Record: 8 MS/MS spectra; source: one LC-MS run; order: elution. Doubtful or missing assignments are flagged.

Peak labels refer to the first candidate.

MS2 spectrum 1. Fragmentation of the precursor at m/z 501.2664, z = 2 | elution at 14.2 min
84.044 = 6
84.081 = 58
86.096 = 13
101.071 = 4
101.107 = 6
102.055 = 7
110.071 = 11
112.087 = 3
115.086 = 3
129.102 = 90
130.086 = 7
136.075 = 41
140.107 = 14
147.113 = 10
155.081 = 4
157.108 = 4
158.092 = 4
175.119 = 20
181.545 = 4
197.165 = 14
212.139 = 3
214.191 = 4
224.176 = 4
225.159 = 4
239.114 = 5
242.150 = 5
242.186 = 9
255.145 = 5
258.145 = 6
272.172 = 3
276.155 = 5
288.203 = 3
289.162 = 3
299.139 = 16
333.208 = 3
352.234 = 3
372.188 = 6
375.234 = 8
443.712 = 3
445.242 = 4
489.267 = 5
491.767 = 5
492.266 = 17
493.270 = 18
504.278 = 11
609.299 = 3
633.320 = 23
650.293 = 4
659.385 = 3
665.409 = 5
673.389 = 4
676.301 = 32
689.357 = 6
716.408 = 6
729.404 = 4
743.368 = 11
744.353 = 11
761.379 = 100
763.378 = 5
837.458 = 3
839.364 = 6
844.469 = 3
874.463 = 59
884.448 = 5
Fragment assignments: 147.113 y1 +K; 276.155 y2 +E; 489.267 y4 +NV; 673.389 y5 +K(+56.03); 129.102 y1-H2O; 130.086 y1-NH3; 258.145 y2-H2O; 609.299 b5-H2O; 101.071 a1; 492.266 prec-H2O²⁺; 84.044 Imm-E-H2O; 84.081 Imm-K-NH3; 101.107 Imm-K; 102.055 Imm-E
Best match: QAEK(+56.03)NVEK (prob. 40%)
Precursor neutral mass: 1000.518 Da

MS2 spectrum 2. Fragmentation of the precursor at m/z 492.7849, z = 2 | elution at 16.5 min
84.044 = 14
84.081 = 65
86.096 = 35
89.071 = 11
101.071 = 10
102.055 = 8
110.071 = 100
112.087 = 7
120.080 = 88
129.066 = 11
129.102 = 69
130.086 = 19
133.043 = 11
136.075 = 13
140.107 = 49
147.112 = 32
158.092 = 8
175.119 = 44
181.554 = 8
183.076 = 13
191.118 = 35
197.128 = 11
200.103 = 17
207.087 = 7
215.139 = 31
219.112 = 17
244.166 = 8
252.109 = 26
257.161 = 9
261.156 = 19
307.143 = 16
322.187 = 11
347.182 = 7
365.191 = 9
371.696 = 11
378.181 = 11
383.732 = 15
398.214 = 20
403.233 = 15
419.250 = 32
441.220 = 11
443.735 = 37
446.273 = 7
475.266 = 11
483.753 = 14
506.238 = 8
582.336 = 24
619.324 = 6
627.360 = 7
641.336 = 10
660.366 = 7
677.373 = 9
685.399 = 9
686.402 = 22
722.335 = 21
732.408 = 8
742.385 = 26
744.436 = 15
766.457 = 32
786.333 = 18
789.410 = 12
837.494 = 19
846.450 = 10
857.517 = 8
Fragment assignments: 147.112 y1 +K; 261.156 y2 +N; 398.214 y3 +H; 582.336 y4 +K(+56.03); 766.457 y5 +K(+56.03); 383.732 y5²⁺; 837.494 y6 +A; 419.250 y6²⁺; 219.112 b2 +FA; 403.233 b3 +K(+56.03); 129.102 y1-H2O; 130.086 y1-NH3; 191.118 a2; 84.081 Imm-K-NH3; 110.071 Imm-H; 120.080 Imm-F
Best match: FAK(+56.03)K(+56.03)HNK (prob. 90%)
Chemical formula: C46H73N13O11; Share of listed intensity explained: 46%; Source protein: Large ribosomal subunit protein eL29 (RPL29, P47914); Protein positions: 45-51; Precursor neutral mass: 983.555 Da

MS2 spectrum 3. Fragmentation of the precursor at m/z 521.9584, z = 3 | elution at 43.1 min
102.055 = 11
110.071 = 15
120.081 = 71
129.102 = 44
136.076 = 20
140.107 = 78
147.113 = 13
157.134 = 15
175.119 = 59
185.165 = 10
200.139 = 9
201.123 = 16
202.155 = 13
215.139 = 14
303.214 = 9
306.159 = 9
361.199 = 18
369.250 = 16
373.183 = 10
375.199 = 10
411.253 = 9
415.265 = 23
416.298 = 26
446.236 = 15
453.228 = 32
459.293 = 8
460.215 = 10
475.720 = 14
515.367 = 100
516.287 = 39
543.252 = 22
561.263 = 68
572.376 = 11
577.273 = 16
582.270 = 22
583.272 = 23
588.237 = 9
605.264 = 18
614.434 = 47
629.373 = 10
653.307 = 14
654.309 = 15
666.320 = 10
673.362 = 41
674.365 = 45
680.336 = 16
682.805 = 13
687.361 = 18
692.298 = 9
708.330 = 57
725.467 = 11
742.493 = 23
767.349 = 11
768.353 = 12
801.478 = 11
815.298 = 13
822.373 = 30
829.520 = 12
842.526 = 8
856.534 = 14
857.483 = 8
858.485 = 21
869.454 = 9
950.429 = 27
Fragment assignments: 175.119 y1 +R; 303.214 y2 +K; 416.298 y3 +L; 515.367 y4 +V; 614.434 y5 +V; 742.493 y6 +Q; 856.534 y7 +N; 373.183 b3 +RTN(+0.98); 460.215 b4 +S; 561.263 b5 +T; 708.330 b6 +F; 822.373 b7 +N; 950.429 b8 +Q; 475.720 b8²⁺; 200.139 y3-NH3²⁺; 725.467 y6-NH3; 543.252 b5-H2O; 680.336 a6; 516.287 prec-NH3³⁺; 120.081 Imm-F
Best match: RTN(+0.98)STFNQVVLKR (prob. 90%)
Chemical formula: C67H114N22O21; Share of listed intensity explained: 46%; Source protein: Large ribosomal subunit protein eL18 (RPL18, Q07020); Protein positions: 38-50; Precursor neutral mass: 1562.853 Da

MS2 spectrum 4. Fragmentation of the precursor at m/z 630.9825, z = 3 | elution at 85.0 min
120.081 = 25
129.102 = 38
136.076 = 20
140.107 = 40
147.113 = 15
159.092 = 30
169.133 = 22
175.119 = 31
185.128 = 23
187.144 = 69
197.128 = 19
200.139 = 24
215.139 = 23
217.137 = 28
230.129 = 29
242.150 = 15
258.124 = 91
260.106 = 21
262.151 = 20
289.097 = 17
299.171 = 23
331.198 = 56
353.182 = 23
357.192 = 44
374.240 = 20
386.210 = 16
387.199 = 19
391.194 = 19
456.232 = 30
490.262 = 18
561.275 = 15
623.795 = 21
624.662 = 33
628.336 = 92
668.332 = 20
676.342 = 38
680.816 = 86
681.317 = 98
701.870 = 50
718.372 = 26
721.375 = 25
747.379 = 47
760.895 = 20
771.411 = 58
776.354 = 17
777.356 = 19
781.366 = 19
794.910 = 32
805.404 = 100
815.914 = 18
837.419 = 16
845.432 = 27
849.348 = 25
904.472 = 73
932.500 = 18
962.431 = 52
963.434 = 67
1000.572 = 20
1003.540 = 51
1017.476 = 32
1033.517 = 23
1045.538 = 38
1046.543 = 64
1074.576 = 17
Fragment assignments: 175.119 y1 +R; 387.199 y3 +PD; 837.419 y6 +K(+56.03)EH; 721.375 y11²⁺; 794.910 y12²⁺ +F; 845.432 y13²⁺ +T; 120.081 Imm-F
Best match: NSTFSEIFKK(+56.03)EHPDR (prob. 35%)
Precursor neutral mass: 1889.926 Da

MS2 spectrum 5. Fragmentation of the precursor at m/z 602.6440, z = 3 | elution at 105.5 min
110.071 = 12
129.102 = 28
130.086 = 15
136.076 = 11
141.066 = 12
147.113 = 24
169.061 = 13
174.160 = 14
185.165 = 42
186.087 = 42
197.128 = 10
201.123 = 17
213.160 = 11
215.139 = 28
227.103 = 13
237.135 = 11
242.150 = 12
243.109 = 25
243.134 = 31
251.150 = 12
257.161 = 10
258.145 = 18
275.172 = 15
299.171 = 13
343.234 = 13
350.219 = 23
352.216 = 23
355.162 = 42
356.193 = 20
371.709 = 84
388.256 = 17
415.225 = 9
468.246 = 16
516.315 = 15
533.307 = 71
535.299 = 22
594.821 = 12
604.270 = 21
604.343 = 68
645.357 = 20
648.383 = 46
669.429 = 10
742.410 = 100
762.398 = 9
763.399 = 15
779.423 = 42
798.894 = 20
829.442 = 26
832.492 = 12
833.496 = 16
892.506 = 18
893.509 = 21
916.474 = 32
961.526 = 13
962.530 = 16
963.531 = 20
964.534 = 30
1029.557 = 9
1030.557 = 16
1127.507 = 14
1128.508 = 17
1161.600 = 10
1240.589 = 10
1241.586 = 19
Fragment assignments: no assignments
Best match: no reliable match
Precursor neutral mass: 1804.910 Da

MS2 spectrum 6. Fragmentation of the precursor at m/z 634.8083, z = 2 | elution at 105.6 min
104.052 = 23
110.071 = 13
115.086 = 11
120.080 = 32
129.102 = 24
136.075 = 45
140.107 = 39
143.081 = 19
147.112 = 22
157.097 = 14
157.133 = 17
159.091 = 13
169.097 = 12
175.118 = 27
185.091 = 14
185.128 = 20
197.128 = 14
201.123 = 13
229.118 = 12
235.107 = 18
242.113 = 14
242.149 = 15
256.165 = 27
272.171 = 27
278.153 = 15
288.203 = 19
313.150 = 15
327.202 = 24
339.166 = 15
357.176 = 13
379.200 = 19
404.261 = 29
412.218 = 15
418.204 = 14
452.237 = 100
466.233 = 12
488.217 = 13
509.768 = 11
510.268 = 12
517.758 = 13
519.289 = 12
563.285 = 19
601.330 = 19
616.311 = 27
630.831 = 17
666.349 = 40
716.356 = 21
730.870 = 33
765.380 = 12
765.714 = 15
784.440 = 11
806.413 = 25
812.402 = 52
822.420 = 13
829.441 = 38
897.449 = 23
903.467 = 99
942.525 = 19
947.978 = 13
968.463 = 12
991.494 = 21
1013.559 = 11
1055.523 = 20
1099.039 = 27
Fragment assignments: 175.118 y1 +R; 418.204 y4 +GEG; 806.413 y7 +GFK(+56.03); 903.467 y8 +P; 452.237 y8²⁺; 517.758 y9²⁺ +M; 235.107 b2 +FS; 104.052 Imm-M; 120.080 Imm-F
Best match: FSMPGFK(+56.03)GEGR (prob. 85%)
Chemical formula: C57H85N15O16S; Share of listed intensity explained: 25%; Source protein: Neuroblast differentiation-associated protein AHNAK (AHNAK, Q09666); Protein positions: 1262-1272; Precursor neutral mass: 1267.602 Da

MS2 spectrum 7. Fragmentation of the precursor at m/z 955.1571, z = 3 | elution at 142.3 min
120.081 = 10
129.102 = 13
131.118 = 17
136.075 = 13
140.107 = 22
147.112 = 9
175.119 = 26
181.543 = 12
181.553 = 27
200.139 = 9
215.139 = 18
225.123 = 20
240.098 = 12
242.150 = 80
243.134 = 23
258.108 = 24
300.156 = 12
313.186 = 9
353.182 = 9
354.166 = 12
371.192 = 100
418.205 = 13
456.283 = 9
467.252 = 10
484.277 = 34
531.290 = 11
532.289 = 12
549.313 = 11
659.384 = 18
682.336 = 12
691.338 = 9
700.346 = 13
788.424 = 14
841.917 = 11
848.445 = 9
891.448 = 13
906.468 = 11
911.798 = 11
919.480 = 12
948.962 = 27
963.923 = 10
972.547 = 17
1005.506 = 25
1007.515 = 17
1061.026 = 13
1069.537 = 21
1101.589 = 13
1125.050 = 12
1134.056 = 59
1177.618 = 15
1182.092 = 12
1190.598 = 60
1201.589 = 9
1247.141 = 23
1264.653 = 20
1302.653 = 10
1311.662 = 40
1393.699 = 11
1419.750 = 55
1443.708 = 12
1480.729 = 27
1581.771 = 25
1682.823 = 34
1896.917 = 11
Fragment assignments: 175.119 y1 +R; 418.205 y3 +NE; 531.290 y4 +L; 659.384 y5 +K; 788.424 y6 +E; 972.547 y7 +K(+56.03); 1101.589 y8 +E; 1264.653 y9 +Y; 1393.699 y10 +E; 1480.729 y11 +S; 1581.771 y12 +T; 1682.823 y13 +T; 841.917 y13²⁺; 891.448 y14²⁺ +V; 1896.917 y15 +D; 948.962 y15²⁺; 1005.506 y16²⁺ +L; 1069.537 y17²⁺ +Q; 1134.056 y18²⁺ +E; 1190.598 y19²⁺ +I; 1247.141 y20²⁺ +I; 1311.662 y21²⁺ +E; 242.150 b2 +IQ; 371.192 b3 +E; 484.277 b4 +I; 1061.026 y17-NH3²⁺; 1125.050 y18-H2O²⁺; 1182.092 y19-NH3²⁺; 1302.653 y21-H2O²⁺; 225.123 b2-NH3; 353.182 b3-H2O; 354.166 b3-NH3; 467.252 b4-NH3; 456.283 a4; 215.139 internal EI-CO; 240.098 internal QE-H2O; 243.134 internal EI; 258.108 internal QE; 136.075 Imm-Y
Best match: IQEIIEQLDVTTSEYEK(+56.03)EKLNER (prob. 90%)
Chemical formula: C124H203N31O46; Share of listed intensity explained: 72%; Source protein: 60 kDa heat shock protein, mitochondrial (HSPD1, P10809); Protein positions: 371-393; Precursor neutral mass: 2862.449 Da

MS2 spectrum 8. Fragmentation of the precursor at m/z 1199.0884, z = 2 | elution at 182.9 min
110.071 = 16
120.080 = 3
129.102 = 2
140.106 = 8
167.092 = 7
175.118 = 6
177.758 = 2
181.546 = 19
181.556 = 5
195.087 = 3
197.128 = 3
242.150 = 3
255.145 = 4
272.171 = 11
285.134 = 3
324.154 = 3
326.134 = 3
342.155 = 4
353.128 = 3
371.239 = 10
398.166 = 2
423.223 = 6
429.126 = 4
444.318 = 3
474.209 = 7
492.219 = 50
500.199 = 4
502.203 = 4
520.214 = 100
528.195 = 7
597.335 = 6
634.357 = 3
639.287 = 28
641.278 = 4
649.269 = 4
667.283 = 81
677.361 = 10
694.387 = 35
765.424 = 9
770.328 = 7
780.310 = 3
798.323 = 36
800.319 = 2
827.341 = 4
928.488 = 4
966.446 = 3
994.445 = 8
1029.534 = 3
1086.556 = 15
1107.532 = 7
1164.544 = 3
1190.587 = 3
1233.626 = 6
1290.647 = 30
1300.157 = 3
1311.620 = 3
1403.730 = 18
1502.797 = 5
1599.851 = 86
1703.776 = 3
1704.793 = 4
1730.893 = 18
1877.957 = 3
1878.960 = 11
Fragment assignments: 175.118 y1 +R; 272.171 y2 +P; 371.239 y3 +V; 597.335 y5 +PE; 694.387 y6 +P; 765.424 y7 +A; 928.488 y8 +Y; 1029.534 y9 +T; 1086.556 y10 +G; 1233.626 y11 +F; 1290.647 y12 +G; 1403.730 y13 +L; 1502.797 y14 +V; 1599.851 y15 +P; 1730.893 y16 +M; 1877.957 y17 +F; 326.134 b3 +LN(-17.03)D; 520.214 b5 +GH; 667.283 b6 +F; 798.323 b7 +M; 994.445 b9 +PV; 1107.532 b10 +L; 1164.544 b11 +G; 1311.620 b12 +F; 1703.776 b16; 255.145 y2-NH3; 677.361 y6-NH3; 502.203 b5-H2O; 649.269 b6-H2O; 780.310 b7-H2O; 492.219 a5; 639.287 a6; 770.328 a7; 966.446 a9; 167.092 internal GH-CO; 195.087 internal GH; 197.128 internal PV; 285.134 internal HF; 324.154 internal PPE; 342.155 internal GHF; 423.223 internal PPEV; 110.071 Imm-H; 120.080 Imm-F; 1704.793 b16 M+1
Best match: LN(-17.03)DGHFMPVLGFGTYAPPEVPR (prob. 70%)
Precursor neutral mass: 2396.162 Da

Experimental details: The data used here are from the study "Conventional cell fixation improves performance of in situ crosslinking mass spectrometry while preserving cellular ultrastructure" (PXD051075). The study covers Escherichia coli and Homo sapiens. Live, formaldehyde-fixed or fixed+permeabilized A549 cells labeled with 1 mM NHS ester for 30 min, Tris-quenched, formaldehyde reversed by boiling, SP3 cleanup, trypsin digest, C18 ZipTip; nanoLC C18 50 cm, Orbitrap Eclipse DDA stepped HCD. Experimental condition: strain: A549; material: cells; treatment: 4% formaldehyde fixation; dose: 1 mM labeling reagent; time: 30 min labeling; medium: Ham's F-12K with 10% FBS. Protein digestion was performed with trypsin. Acquired on Orbitrap Eclipse with HCD.